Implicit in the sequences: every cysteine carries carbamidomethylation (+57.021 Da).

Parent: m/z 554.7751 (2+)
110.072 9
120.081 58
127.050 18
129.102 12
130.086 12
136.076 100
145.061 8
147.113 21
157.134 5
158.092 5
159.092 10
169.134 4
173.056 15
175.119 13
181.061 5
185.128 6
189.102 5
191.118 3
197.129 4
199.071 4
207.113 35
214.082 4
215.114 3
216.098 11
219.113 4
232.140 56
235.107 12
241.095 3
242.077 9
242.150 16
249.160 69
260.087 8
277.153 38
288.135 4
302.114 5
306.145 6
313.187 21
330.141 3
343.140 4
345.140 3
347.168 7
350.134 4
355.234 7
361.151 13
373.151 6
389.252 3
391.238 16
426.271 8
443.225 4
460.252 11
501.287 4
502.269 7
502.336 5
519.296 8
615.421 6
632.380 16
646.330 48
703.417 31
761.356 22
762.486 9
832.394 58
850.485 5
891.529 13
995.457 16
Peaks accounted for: Imm-Y at 136.08, internal DG-CO at 145.06, y_1-NH3 at 158.09, Imm-W at 159.09, internal DG at 173.06, y_1 at 175.12, internal YA-CO at 207.11, y_2-NH3 at 215.11, y_2 at 232.14, internal YA at 235.11, a_2 at 249.16, b_2 at 277.15, internal DW at 302.11, y_3-NH3 at 330.14, y_3 at 347.17, internal YAD at 350.13, internal ADW at 373.15, y_4-NH3 at 443.23, y_4 at 460.25, y_5 at 646.33, y_6 at 761.36, y_7 at 832.39, y_8 at 995.46
Interpretation: LYADWLDGR, probability 99%
Elemental formula: C51H73N13O15 | Mass error: +0.7 ppm | Explained intensity: 57% | Backbone bonds with an ion: 8 of 8 | Observed mass: 1107.536 Da

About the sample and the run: Organisms in this study: Spodoptera frugiperda and Trichoplusia ni. Conditions of this sample: strain: Sf21; material: cells; extract: tryptic peptides, high pH reversed-phase prefractionated; method: MaxQuant Andromeda peak list, HCD FTMS. Protease: trypsin. Peaks come from MaxQuant's processed lists, in which most multiply charged fragments are given as 1+.